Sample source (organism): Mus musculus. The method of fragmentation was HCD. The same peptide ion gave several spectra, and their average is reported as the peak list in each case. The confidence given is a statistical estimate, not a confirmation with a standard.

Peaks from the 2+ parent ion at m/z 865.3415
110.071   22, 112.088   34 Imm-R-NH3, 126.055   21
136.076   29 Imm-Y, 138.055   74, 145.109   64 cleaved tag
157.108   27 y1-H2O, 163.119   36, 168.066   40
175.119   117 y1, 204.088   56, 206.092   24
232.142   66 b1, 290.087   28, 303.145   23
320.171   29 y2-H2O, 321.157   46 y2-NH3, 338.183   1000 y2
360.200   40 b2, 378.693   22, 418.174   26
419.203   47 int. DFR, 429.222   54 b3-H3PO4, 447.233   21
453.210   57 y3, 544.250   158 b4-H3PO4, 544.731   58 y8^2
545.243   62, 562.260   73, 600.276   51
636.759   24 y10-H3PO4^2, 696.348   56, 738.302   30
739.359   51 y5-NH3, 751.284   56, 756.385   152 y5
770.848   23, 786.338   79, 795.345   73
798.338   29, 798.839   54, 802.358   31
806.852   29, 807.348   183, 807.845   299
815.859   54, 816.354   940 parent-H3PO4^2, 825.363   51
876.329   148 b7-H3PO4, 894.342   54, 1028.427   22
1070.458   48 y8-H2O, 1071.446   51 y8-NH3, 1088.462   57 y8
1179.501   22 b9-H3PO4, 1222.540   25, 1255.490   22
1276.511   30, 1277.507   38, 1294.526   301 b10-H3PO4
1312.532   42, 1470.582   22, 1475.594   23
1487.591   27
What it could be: {"(itraq4)-SQS(ph)DC(cam)GDFRDYR": "99%"}
Modified residues: an iTRAQ 4-plex tag on the N-terminus, phosphorylation on S3 and carbamidomethylation on C5 | Backbone bonds with an ion: 7 of 11 | From protein: CapZ-interacting protein (Rcsd1, Q3UZA1) | Position in protein: 177-188 | Species: Mus musculus